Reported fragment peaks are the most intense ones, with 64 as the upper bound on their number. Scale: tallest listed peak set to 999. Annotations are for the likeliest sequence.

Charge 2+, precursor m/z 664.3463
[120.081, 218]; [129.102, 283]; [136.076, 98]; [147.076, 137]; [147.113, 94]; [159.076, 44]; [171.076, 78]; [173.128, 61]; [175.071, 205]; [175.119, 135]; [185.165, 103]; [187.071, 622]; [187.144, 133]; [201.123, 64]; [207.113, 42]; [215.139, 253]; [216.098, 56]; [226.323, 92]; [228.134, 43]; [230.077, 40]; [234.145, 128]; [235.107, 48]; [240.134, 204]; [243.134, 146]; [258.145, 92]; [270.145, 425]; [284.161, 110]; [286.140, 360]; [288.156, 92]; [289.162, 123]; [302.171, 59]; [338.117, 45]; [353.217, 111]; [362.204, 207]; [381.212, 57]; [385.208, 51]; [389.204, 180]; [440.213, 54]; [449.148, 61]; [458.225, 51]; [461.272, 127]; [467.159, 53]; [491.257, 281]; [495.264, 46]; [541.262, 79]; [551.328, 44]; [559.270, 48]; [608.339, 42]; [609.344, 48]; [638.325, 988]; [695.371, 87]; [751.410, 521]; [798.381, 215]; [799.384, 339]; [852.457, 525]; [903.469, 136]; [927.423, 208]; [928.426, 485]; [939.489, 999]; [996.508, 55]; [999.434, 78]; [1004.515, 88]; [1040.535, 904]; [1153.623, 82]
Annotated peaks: 175.12: y1 +R | 289.16: y3 +GG | 491.26: y5 +TT | 638.33: y6 +F | 751.41: y7 +I | 852.46: y8 +T | 939.49: y9 +S | 1040.54: y10 +T | 1153.62: y11 +L | 175.07: b2 +SS | 288.16: b3 +L | 389.20: b4 +T | 270.15: b3-H2O | 458.23: b5-H2O | 559.27: b6-H2O | 147.08: a2 | 159.08: internal TG | 173.13: internal SL-CO | 187.14: internal LT-CO | 201.12: internal SL | 215.14: internal LT | 216.10: internal TGG | 284.16: internal SLT-H2O | 302.17: internal SLT | 120.08: imm(F)
Peptide: SSLTSTIFTTGGR
How sure: 99%
Could also be: none
Modified residues: none
Explained intensity: 56%
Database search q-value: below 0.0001
From protein: Tenascin-R (Tnr, Q05546)
Organism: Rattus norvegicus
Measured neutral mass: 1326.678 Da

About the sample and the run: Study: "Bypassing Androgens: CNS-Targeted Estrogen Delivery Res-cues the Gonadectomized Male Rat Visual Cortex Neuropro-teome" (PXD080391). The biological source of the sample is Rattus norvegicus. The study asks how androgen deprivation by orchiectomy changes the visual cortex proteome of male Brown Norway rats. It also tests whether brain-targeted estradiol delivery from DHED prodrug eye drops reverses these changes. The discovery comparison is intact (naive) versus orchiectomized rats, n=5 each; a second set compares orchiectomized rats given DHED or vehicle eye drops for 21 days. Experimental condition: strain: Brown Norway; material: visual cortex. Cleaved with trypsin. The mass spectrometer used for acquisition was Orbitrap Exploris 480.